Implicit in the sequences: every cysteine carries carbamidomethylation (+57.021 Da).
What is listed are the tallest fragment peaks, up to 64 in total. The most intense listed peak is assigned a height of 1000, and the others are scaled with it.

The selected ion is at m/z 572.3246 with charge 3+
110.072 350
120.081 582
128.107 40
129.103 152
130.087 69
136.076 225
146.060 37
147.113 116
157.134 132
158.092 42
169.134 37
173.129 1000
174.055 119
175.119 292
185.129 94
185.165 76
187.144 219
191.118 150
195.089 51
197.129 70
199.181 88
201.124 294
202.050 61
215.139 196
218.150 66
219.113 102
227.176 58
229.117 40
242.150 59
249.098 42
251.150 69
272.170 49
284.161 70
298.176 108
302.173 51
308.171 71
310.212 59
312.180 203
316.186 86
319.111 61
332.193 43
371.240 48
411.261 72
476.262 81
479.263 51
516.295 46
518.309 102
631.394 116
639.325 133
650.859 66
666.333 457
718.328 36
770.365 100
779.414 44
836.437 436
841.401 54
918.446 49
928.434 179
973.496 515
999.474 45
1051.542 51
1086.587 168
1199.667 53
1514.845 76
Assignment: SLTLTILHGLPQEHR
Estimated confidence: 99%
Mods: none | Calculated mass: 1713.9526 Da | Mass error: -0.4 ppm | Share of listed intensity explained: 59% | Cleavages seen: 11 of 14 | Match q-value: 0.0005 | Order taken from the database: S1-L2, P11-E13
Peak identities: 110.072 (imm H), 158.092 (y1-NH3), 173.129 (a2), 175.119 (y1), 187.144 (internal LT-CO), 195.089 (internal HG), 197.129 (internal LT-H2O), 199.181 (internal IL-CO), 201.124 (b2), 215.139 (internal LT), 227.176 (internal IL), 251.150 (internal LH), 284.161 (b3-H2O), 298.176 (internal TLT-H2O), 302.173 (b3), 308.171 (internal LHG), 312.180 (y2), 316.186 (internal TLT), 650.859 (y11^2+), 666.333 (y5), 779.414 (y6), 836.437 (y7), 973.496 (y8), 1086.587 (y9), 1199.667 (y10), 1514.845 (y13)

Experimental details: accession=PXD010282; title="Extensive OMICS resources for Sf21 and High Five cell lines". Species in the dataset: Spodoptera frugiperda and Trichoplusia ni. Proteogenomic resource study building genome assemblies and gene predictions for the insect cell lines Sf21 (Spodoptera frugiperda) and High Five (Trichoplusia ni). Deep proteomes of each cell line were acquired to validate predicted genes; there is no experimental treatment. Sample conditions: strain: Sf21; material: cells; extract: tryptic peptides, high pH reversed-phase prefractionated; method: MaxQuant Andromeda peak list, HCD FTMS. Proteins were digested with trypsin. Charge deconvolution was applied to those fragments whose charge was readable.